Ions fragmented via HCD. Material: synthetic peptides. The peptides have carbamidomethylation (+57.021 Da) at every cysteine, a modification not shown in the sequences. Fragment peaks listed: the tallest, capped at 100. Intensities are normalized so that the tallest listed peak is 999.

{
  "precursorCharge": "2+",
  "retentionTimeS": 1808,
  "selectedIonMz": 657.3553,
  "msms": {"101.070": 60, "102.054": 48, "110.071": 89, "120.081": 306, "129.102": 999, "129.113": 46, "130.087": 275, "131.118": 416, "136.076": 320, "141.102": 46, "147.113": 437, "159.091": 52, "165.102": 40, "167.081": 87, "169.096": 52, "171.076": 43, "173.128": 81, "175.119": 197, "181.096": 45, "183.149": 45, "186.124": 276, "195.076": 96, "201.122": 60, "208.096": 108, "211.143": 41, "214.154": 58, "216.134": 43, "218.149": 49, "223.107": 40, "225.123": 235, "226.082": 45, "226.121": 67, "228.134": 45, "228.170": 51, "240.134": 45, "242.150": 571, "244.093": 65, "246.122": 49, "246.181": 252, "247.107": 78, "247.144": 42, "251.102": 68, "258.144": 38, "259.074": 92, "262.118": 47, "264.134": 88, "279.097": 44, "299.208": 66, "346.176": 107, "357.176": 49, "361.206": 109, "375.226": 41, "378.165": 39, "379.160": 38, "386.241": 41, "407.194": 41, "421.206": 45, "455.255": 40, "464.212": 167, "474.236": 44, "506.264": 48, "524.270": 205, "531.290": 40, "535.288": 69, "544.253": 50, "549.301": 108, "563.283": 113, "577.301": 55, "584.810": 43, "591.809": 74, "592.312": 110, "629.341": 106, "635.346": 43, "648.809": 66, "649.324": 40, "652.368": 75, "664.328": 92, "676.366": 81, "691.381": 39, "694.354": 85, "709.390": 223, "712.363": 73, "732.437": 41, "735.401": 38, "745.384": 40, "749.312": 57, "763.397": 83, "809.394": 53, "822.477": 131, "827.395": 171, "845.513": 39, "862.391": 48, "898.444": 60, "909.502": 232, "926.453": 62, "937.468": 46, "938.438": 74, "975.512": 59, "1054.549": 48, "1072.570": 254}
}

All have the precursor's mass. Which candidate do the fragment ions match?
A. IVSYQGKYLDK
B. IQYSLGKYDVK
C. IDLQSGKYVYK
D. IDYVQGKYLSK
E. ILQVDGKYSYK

Choice B (IQYSLGKYDVK). Looking at matched b and y ions, we get 2 for A, 11 for B, 1 for C, 1 for D and 2 for E.

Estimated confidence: 99%
Labelled peaks: 147.113 [y1 +K]; 246.181 [y2 +V]; 361.206 [y3 +D]; 524.270 [y4 +Y]; 652.368 [y5 +K]; 709.390 [y6 +G]; 822.477 [y7 +L]; 909.502 [y8 +S]; 455.255 [y8 2+]; 1072.570 [y9 +Y]; 242.150 [b2 +IQ]; 129.102 [y1-H2O]; 130.087 [y1-NH3]; 228.170 [y2-H2O]; 506.264 [y4-H2O]; 635.346 [y5-NH3]; 691.381 [y6-H2O]; 1054.549 [y9-H2O]; 591.809 [y10-H2O 2+]; 592.312 [y10-NH3 2+]; 225.123 [b2-NH3]; 474.236 [b4-H2O]; 214.154 [a2]; 240.134 [SLG-H2O internal]; 258.144 [SLG internal]; 299.208 [LGK internal]; 378.165 [YDV internal]; 379.160 [QYS internal]; 386.241 [SLGK internal]; 407.194 [KYD internal]; 421.206 [YSLG internal]; 464.212 [GKYD internal]; 101.070 [Q immonium]; 136.076 [Y immonium]